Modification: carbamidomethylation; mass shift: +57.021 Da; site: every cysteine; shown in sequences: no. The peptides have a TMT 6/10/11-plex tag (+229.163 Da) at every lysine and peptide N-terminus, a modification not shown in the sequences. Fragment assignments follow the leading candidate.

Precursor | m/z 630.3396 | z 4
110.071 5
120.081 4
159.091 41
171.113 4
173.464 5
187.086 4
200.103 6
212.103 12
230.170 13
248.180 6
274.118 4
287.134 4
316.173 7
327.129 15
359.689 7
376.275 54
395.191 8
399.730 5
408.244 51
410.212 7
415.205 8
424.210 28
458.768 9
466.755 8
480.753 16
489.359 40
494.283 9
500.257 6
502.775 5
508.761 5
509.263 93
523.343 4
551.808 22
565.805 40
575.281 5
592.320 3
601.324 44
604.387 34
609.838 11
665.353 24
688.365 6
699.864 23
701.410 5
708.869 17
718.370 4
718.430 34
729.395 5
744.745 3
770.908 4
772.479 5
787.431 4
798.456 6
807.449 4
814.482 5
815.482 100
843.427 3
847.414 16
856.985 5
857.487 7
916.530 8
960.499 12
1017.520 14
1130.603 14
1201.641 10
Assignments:
ion	m/z
y5	815.48
b7^2	509.26
y1	376.28
y5^2	408.24
b9^2	601.32
W immonium	159.09
b8^2	565.81
y2	489.36
y3	604.39
y4	718.43
b5^2	424.21
b10^2	665.35
b11-H2O^2	699.86
y7^2	551.81
b11^2	708.87
b6^2	480.75
b5	847.41
int PND	327.13
b7	1017.52
b8	1130.60
intact tag	230.17
b6	960.50
int PN	212.10
b9	1201.64
y6^2	458.77
b2	494.28
y6	916.53
b5-H2O^2	415.21
b4^2	359.69
b3^2	316.17
y5-NH3	798.46
int AQ	200.10
b7-H2O^2	500.26
H immonium	110.07
y5-NH3^2	399.73
b4	718.37
int AQS	287.13
int SW	274.12
int IG	171.11
b9-H2O^2	592.32
b13-H2O^2	843.43
Possible peptides:
- TYHSEIGIAQSWTPNDLK, probability 99%
PTMs: only the fixed ones; Molecular formula: C108[13C]8H178N26[15N]2O34; Theoretical neutral mass: 2517.3269 Da; Error: +0.9 ppm; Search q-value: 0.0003; Species: Chaetomium thermophilum

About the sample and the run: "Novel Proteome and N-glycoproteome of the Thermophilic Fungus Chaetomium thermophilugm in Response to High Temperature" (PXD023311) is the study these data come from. The origin of the sample is Thermochaetoides thermophila. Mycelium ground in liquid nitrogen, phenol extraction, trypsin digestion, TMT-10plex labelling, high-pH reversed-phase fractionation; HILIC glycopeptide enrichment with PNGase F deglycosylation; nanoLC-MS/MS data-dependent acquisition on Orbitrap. Sample conditions: strain: CGMCC 3.17990; material: mycelium; medium: CCM medium; time: 3 days growth; temperature: 30, 50 and 55 °C mixed in one TMT set; fraction: 6. Enzyme used for proteolysis: trypsin. The peptide ions were fragmented by HCD; the mass spectrometer was Q Exactive Plus.